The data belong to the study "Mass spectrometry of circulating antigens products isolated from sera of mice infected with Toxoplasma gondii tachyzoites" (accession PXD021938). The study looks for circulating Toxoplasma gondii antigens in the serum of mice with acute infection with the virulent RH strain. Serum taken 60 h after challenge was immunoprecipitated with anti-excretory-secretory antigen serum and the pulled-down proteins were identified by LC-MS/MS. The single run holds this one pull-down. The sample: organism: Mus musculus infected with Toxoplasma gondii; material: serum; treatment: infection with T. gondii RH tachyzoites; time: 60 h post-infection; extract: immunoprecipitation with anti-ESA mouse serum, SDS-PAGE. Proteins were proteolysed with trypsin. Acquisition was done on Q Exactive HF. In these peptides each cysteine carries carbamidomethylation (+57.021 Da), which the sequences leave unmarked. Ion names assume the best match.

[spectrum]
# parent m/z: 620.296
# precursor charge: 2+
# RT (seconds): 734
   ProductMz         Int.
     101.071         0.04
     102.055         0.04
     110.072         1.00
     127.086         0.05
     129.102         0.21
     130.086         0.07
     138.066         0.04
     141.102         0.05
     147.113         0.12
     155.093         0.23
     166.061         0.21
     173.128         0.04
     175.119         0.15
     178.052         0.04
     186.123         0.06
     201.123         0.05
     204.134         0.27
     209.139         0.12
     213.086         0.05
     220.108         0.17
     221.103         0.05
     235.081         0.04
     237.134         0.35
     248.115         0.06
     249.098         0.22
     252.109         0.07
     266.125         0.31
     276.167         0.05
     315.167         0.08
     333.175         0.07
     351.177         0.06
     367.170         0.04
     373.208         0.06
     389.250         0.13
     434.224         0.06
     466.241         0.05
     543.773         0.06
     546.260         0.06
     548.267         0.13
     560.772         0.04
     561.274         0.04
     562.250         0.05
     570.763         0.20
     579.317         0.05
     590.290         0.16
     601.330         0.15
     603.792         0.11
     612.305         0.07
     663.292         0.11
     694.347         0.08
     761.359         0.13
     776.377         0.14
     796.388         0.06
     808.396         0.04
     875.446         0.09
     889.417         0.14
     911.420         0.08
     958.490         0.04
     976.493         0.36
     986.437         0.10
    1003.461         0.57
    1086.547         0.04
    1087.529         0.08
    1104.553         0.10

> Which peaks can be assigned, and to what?
175.119 y1 +R, 276.167 y2 +T, 389.250 y3 +I, 601.330 y5 +PD, 761.359 y6 +C, 889.417 y7 +Q, 1003.461 y8 +N, 570.763 y9²⁺ +H, 237.134 b2 +VH, 351.177 b3 +N, 986.437 y8-NH3, 562.250 y9-NH3²⁺, 209.139 a2, 101.071 immonium Q, 110.072 immonium H

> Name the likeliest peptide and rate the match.
VHNQCPDITR
Chance of being right: 99%

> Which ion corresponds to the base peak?
The signal at m/z 110.072 corresponds to immonium H, namely the immonium ion of histidine.

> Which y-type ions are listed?
y1, y2, y3, y5, y6, y7, y8 and y9.

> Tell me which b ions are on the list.
b2 and b3.